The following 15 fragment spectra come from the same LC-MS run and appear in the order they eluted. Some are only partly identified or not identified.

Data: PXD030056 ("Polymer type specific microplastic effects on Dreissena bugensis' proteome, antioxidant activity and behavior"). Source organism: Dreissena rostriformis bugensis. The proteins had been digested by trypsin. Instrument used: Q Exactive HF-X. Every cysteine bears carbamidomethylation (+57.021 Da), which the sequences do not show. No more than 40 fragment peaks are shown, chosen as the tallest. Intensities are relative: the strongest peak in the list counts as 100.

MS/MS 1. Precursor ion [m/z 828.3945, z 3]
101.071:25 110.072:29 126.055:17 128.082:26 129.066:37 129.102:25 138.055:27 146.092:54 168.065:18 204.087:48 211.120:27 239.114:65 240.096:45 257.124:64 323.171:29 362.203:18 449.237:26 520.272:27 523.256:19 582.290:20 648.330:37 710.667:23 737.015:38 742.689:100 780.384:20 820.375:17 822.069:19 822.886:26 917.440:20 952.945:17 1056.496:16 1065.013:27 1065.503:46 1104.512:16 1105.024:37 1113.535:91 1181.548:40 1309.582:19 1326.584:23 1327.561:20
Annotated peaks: -
Putative peptide: no peptide assigned
Several fragments fit a peptide of similar m/z: QQPPQTGTPTHQGGYQQGAASSQK (3+), giving b2 257.124, y3 362.203, y4 449.237, y5 520.272, y7 648.330, y12 1181.548

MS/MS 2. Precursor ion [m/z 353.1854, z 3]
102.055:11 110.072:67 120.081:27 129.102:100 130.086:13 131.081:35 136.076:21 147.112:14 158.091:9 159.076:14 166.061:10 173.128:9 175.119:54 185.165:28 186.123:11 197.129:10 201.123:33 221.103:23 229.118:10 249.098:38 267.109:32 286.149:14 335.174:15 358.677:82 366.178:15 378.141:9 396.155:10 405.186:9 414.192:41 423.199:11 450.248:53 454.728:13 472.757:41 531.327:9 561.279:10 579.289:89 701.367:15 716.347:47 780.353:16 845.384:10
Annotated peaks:
immonium E	102.055
immonium H	110.072
immonium F	120.081
y1-NH3	158.091
y1	175.119
a2	185.165
internal-VE-CO	201.123
internal-VE	229.118
internal-EH-H2O	249.098
internal-EH	267.109
y2-NH3	286.149
y5(2+)	358.677
internal-VEH	366.178
internal-EHE-H2O	378.141
internal-EHE	396.155
y6-H2O(2+)	414.192
y6(2+)	423.199
y3	450.248
y4-H2O	561.279
y4	579.289
y5	716.347
y6	845.384
Putative peptide: LVEHEFQR
Match confidence: probable
Modified residues: none
Backbone bonds with an ion: 5 of 7

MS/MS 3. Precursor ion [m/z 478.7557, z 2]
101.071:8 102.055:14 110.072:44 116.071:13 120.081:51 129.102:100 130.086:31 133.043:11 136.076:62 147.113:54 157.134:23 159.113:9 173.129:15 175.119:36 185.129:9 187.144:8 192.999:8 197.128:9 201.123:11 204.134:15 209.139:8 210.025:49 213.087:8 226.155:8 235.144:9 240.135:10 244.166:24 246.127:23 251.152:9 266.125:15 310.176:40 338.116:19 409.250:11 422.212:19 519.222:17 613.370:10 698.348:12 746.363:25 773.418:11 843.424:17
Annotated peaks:
immonium Q	101.071
immonium E	102.055
y1-H2O	129.102
y1-NH3	130.086
y1	147.113
y7(2+)	422.212
y6	746.363
y7	843.424
Putative peptide: IPDQNELK
Match confidence: likely

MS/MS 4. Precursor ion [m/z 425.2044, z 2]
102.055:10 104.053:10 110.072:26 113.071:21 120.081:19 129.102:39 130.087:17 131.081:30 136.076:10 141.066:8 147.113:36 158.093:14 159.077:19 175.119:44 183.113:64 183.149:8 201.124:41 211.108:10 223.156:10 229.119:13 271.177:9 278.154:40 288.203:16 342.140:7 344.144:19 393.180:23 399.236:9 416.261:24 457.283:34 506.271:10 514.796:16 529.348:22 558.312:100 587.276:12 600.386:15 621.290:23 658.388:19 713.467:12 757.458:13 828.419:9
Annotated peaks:
a1	102.055
immonium M	104.053
y1-H2O	129.102
y1-NH3	130.087
y1	147.113
a2	201.124
b2-H2O	211.108
b2	229.119
y2	278.154
b3	344.144
y3	393.180
y4	506.271
y5	621.290
Putative peptide: EVDIDMK
Match confidence: probable
Modified residues: none
Backbone bonds with an ion: 5 of 6

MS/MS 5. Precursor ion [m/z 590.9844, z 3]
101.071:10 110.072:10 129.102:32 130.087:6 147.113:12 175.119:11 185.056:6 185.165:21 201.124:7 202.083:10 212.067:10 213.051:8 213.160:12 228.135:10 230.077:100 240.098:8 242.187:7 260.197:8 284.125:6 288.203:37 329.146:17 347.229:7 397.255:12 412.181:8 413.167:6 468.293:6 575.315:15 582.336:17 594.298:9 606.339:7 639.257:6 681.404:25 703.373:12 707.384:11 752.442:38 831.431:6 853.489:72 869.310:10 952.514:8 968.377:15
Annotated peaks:
immonium Q	101.071
y1	175.119
b2	242.187
y2	288.203
y5	575.315
y6	703.373
y7	831.431
Putative peptide: LKLEAEQQQQTADIR
Match confidence: probable
Modified residues: none
Backbone bonds with an ion: 6 of 14

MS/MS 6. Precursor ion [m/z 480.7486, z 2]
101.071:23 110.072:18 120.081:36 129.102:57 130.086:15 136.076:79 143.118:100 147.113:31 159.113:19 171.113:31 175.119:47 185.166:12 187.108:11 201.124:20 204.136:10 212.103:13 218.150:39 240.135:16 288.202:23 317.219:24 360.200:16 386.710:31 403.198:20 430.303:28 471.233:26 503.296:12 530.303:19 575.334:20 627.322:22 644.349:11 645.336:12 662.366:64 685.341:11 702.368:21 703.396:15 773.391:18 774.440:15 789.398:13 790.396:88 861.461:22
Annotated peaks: -
Putative peptide: no confident match

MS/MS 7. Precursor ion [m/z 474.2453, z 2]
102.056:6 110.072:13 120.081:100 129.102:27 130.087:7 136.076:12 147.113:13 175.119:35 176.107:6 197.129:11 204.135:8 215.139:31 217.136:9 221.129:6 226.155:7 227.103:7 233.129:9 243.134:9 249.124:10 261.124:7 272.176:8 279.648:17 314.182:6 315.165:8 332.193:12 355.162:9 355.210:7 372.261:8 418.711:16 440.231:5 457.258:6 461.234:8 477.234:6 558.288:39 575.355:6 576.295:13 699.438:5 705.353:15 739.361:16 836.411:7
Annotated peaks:
a1	102.056
y1-H2O	129.102
y1-NH3	130.087
y1	147.113
y2	204.135
a2	215.139
b2	243.134
y5	461.234
b5	558.288
y7	705.353
Putative peptide: EIMIADAGK
Match confidence: likely

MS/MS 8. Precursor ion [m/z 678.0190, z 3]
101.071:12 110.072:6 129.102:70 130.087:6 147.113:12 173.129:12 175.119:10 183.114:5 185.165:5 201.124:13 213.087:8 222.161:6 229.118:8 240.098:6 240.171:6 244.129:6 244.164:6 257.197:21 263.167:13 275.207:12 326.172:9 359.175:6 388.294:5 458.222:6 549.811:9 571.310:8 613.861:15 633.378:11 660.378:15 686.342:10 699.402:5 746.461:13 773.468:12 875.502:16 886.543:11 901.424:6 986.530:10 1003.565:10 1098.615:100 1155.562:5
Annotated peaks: -
Putative peptide: no confident match

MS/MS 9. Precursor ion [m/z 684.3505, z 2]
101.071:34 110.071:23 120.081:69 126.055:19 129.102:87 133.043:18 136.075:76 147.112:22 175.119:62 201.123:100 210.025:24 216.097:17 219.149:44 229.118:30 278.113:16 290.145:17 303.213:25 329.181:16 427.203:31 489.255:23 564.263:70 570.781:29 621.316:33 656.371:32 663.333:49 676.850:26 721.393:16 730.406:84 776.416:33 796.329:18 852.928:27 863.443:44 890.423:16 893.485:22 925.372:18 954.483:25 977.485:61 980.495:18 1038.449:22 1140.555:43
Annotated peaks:
immonium Q	101.071
immonium F	120.081
y1-H2O	129.102
immonium Y	136.075
y1	147.112
a2	219.149
y7	730.406
y8	893.485
Putative peptide: FVNNYPQGTSLK
Match confidence: likely

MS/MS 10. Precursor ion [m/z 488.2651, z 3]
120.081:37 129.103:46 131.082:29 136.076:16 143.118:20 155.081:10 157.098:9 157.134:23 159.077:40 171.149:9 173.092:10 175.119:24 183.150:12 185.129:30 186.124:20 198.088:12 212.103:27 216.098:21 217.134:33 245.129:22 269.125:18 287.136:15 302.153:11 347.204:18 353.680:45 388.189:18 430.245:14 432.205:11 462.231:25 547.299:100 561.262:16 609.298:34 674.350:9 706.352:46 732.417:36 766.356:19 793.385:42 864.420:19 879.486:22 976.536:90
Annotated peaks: -
Putative peptide: unknown

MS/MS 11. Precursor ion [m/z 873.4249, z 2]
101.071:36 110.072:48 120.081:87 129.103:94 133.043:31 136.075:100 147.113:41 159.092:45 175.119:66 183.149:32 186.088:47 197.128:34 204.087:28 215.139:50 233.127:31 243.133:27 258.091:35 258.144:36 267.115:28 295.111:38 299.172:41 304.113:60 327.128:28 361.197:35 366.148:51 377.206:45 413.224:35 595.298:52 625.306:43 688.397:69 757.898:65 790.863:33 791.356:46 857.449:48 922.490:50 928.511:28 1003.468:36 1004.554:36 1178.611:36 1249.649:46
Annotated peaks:
immonium Q	101.071
immonium F	120.081
immonium Y	136.075
y1	175.119
a2	267.115
b2	295.111
b3	366.148
y6	688.397
y8	922.490
y10	1178.611
y11	1249.649
Putative peptide: YMAMAQQSFPTITTR
Match confidence: probable
Modified residues: none
Backbone bonds with an ion: 7 of 14

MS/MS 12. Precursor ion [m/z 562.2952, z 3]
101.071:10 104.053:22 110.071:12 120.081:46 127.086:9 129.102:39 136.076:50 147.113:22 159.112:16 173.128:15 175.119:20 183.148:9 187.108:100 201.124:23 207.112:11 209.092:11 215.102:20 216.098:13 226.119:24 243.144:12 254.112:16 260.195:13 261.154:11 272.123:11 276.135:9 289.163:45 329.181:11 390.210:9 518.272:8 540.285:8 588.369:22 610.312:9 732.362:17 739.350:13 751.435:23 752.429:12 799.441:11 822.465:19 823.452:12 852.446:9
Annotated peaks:
immonium Q	101.071
immonium M	104.053
immonium F	120.081
y1-H2O	129.102
immonium Y	136.076
y1	147.113
a2	187.108
b2	215.102
internal-TN	216.098
internal-NK	243.144
y2	260.195
internal-FQ	276.135
internal-TNL	329.181
internal-NKF	390.210
internal-NKFQ	518.272
y5	588.369
b6	732.362
y6	751.435
y7	822.465
Putative peptide: DVNKFQMAYTNLLK
Match confidence: confident
Modified residues: none
Backbone bonds with an ion: 7 of 13

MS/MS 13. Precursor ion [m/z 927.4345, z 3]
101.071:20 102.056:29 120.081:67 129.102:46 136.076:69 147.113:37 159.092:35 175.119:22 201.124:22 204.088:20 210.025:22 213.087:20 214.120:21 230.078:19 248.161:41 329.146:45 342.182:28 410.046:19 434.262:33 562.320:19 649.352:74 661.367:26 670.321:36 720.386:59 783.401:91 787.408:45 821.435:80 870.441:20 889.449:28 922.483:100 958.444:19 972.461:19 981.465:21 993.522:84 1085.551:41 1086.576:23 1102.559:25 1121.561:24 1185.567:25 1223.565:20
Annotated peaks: -
Putative peptide: not identified

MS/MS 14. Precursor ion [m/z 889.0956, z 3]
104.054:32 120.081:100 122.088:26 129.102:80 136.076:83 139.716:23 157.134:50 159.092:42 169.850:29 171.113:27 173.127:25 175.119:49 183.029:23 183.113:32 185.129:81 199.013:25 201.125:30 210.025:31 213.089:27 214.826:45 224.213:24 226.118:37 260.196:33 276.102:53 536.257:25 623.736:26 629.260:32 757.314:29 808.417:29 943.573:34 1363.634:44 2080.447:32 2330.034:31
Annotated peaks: -
Putative peptide: unidentified

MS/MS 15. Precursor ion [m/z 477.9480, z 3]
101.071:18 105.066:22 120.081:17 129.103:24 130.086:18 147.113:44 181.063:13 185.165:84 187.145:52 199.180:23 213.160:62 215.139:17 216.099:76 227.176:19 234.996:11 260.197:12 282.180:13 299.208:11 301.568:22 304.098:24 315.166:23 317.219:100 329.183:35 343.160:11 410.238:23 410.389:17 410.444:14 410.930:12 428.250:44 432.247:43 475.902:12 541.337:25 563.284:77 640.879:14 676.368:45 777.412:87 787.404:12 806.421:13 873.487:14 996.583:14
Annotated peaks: -
Putative peptide: not identified